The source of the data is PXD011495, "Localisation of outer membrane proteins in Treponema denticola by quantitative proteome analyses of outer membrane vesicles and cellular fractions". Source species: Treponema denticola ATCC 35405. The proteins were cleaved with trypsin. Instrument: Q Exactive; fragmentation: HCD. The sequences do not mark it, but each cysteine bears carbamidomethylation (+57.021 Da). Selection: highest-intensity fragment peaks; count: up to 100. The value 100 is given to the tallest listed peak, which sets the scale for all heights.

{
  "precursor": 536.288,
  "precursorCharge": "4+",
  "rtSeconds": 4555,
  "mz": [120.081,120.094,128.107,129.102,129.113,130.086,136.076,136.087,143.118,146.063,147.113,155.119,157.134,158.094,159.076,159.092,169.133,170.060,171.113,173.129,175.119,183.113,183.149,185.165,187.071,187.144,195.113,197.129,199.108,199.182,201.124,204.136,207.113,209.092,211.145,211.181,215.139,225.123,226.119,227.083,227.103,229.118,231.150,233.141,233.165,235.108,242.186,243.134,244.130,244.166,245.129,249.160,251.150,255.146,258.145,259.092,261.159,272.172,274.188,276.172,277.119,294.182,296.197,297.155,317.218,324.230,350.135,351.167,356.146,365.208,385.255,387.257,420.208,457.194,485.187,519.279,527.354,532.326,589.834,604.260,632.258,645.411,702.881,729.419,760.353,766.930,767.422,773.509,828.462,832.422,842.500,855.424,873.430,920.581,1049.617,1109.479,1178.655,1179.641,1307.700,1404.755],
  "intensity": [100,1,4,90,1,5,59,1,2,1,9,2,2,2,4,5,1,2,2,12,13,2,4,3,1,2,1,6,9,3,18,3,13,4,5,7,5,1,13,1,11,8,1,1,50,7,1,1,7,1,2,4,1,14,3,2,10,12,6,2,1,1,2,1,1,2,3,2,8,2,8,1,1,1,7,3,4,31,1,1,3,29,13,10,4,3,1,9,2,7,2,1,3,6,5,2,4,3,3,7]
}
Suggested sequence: FIYADKPEEEFKIFLPR, 0.99
Modified residues: none | Molecular formula: C104H152N22O27 | From protein: Protease II (ptrB, Q73KS7) | Organism: Treponema denticola | Measured neutral mass: 2141.123 Da | Order not shown by the fragments: F1-I2, Y3-D5
Ions assigned:
| m/z | ion |
|---|---|
| 120.081 | immonium F |
| 129.113 | immonium R |
| 136.076 | immonium Y |
| 158.094 | y1-NH3+ |
| 159.076 | int(AD-CO) |
| 175.119 | y1+ |
| 183.149 | int(LP-CO) |
| 187.071 | int(AD) |
| 199.108 | int(PE-CO) |
| 207.113 | int(YA-CO) |
| 209.092 | int(PE-H2O) |
| 211.145 | int(LP) |
| 227.103 | int(PE) |
| 233.165 | a2+ |
| 235.108 | int(YA) |
| 242.186 | int(KI) |
| 244.130 | int(DK) |
| 255.146 | y2-NH3+ |
| 259.092 | int(EE) |
| 261.159 | b2+ |
| 272.172 | y2+ |
| 276.172 | int(FK) |
| 277.119 | int(EF) |
| 350.135 | int(YAD) |
| 356.146 | int(PEE) |
| 385.255 | y3+ |
| 387.257 | y6++ |
| 485.187 | int(PEEE) |
| 532.326 | y4+ |
| 589.834 | y9++ |
| 632.258 | int(PEEEF) |
| 645.411 | y5+ |
| 702.881 | y11++ |
| 760.353 | int(PEEEFK) |
| 766.930 | y12++ |
| 773.509 | y6+ |
| 920.581 | y7+ |
| 1049.617 | y8+ |
| 1178.655 | y9+ |
| 1307.700 | y10+ |
| 1404.755 | y11+ |